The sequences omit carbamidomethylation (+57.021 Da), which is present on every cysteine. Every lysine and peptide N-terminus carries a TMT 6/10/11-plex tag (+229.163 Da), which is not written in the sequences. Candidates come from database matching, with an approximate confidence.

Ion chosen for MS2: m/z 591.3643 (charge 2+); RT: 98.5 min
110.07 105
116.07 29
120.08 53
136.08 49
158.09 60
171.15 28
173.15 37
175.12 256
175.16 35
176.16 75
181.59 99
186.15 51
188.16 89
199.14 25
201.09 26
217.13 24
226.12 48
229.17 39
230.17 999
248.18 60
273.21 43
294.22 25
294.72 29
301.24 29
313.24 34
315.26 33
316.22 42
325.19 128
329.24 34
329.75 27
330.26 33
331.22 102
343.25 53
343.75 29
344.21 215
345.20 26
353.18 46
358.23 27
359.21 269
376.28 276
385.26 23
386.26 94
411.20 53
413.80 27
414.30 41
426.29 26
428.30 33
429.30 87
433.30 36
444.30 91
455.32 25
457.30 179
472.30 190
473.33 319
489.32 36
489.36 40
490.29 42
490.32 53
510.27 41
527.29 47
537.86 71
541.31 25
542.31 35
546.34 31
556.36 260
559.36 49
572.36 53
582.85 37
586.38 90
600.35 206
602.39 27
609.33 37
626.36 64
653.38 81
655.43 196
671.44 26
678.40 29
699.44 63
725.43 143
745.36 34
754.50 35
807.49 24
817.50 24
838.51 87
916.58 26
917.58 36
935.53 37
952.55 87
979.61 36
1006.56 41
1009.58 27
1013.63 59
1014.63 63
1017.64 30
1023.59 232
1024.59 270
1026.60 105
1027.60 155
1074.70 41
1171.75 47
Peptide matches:
- NIVVVD[Dehydrated]GVR - strong, 85%
- something else - very weak, 15%
PTMs: dehydration on D6; Elemental formula: C50[13C]4H93N14[15N]O14; Precursor error: +0.8 ppm; Matched intensity: 35%; Cleavages seen: 6 of 8; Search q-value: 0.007
Matched peaks: y1-17 at 158.09, y1 at 175.12, tag ion at 230.17, a1 at 316.22, b1 at 344.21, int VVD[Dehydrated]G at 353.18, y4-17 at 411.20, a2 at 429.30, b2 at 457.30, y5-17 at 510.27, y5 at 527.29, b3 at 556.36, precursor-17^2 at 582.85, y6-17 at 609.33, y6 at 626.36, b4 at 655.43, y7 at 725.43, b5 at 754.50, y8 at 838.51

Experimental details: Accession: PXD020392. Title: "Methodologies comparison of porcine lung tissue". The sample was obtained from Sus scrofa domesticus. Recorded for this sample: material: lung tissue; tmt mix: control and hydrogen sulfide inhalation lung samples; fraction: fraction 4. Proteins were digested with trypsin. MS2 spectra: HCD, acquired on Orbitrap Fusion Lumos.